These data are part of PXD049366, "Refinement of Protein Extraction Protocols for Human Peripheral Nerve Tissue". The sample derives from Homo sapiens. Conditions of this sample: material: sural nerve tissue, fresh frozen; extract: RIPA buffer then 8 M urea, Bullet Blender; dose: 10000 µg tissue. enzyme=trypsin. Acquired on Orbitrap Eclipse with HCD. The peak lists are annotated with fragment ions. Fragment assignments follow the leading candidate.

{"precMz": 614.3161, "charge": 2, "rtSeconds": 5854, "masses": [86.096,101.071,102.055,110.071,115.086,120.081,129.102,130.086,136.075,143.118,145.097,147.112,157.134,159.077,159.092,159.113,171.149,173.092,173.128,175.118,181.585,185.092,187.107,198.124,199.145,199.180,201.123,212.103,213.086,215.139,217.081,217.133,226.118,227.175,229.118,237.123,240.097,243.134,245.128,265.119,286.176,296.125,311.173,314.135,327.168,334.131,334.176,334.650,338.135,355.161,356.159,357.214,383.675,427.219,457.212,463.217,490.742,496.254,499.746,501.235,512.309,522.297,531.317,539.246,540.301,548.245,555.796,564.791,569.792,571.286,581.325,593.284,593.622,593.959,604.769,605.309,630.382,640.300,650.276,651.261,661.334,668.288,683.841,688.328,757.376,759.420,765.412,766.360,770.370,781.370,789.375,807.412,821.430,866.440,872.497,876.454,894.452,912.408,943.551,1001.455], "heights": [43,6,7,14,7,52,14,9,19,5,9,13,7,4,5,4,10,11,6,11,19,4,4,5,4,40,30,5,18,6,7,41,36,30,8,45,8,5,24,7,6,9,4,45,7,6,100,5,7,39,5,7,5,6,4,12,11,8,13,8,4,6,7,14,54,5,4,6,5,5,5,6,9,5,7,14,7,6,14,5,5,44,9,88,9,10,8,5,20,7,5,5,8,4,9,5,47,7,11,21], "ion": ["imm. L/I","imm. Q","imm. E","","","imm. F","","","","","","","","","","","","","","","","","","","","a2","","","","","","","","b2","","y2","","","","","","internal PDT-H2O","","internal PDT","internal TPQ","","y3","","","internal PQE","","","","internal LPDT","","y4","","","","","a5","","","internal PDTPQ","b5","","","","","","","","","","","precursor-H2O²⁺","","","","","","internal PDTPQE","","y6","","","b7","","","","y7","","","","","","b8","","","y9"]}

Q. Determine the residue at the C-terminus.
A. Alanine (A).

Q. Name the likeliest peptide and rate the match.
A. ILPDTPQEPFA 0.99

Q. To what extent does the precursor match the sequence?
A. The error is -0.5 ppm relative to the theoretical m/z of 614.3164.